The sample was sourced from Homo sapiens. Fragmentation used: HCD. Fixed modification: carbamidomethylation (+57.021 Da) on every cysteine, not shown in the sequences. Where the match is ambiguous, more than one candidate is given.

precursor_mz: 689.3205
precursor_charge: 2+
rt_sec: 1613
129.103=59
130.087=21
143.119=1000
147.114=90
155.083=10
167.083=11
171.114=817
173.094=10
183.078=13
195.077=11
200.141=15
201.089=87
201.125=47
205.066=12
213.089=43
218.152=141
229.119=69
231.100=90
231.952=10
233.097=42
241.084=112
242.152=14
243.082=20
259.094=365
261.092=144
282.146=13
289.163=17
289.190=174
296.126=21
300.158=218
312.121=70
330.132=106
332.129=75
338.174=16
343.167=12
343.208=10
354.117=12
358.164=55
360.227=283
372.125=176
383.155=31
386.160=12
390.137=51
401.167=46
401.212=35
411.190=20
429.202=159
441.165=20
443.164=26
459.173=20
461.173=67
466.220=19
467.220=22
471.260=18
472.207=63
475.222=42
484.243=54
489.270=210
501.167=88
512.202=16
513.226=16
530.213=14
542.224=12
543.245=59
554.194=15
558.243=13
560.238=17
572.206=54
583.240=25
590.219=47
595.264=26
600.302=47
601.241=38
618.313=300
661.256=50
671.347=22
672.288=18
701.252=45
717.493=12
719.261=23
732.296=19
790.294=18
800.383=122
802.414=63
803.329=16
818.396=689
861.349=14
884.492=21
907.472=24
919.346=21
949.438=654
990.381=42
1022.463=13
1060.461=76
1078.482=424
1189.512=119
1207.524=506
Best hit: AVEEMEAEEAAAK 0.99
PTMs: none | Calculated monoisotopic mass: 1376.6130 Da | Explained intensity: 86% | Taxon: Homo sapiens | Neutral mass: 1376.626 Da | Residues whose order the peaks leave open: A1-V2, E6-A7
Assignments: 143.119 is a2; 171.114 is b2; 818.396 is y8; 949.438 is y9; 1207.524 is y11; 1078.482 is y10; 259.094 is EE internal; 618.313 is y6; 360.227 is y4; 300.158 is b3; 489.270 is y5; 372.125 is EEM-H2O internal; 289.190 is y3; 429.202 is b4; 261.092 is EM internal; 218.152 is y2; 800.383 is y8-H2O; 1189.512 is y11-H2O; 241.084 is EE-H2O internal; 330.132 is EAE internal; 147.114 is y1; 231.100 is EE-CO internal; 201.089 is EA internal; 1060.461 is y10-H2O; 332.129 is MEA internal; 312.121 is EAE-H2O internal; 229.119 is VE internal; 461.173 is EMEA internal; 129.103 is y1-H2O; 358.164 is VEE internal; 390.137 is EEM internal; 600.302 is y6-H2O; 201.125 is y2-NH3; 475.222 is y9 2+; 233.097 is EM-CO internal; 595.264 is y11-H2O 2+; 671.347 is y7-H2O; 130.087 is y1-NH3; 411.190 is b4-H2O; 459.173 is EAEE internal; 243.082 is EM-H2O internal; 466.220 is y9-H2O 2+; 471.260 is y5-H2O; 560.238 is b5; 200.141 is y2-H2O; 183.078 is EA-H2O internal; 282.146 is b3-H2O; 343.167 is EAAA internal; 173.094 is EA-CO internal